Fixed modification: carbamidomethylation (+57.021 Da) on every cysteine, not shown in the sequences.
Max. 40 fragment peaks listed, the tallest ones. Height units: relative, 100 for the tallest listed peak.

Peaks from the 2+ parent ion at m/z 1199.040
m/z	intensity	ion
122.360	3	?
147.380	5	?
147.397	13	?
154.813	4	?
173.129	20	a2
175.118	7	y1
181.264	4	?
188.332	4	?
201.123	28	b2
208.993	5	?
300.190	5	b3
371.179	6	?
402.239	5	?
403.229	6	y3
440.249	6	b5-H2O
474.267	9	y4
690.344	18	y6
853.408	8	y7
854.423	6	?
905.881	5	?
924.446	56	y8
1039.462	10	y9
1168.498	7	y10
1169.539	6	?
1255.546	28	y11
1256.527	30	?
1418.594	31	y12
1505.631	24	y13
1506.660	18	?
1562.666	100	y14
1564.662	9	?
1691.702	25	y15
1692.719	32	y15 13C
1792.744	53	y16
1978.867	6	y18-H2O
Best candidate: SLVTGFTEGSYSEDAYSEAVER
Certainty: 99%
Could also be: n/a
Mods: none | Theoretical neutral mass: 2396.0656 Da | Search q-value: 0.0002 | Species: Trichoplusia ni | Precursor neutral mass: 2396.065 Da | Order not shown by the fragments: S1-L2, T4-F6, S17-E18, V20-E21

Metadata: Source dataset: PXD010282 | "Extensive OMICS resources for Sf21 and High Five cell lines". Species in the dataset: Spodoptera frugiperda and Trichoplusia ni. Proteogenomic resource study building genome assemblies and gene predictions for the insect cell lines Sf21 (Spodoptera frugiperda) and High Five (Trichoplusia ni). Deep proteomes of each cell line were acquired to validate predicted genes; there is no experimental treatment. The proteins were cleaved with trypsin. Fragment m/z values are singly charged equivalents where a charge could be assigned, and as recorded otherwise.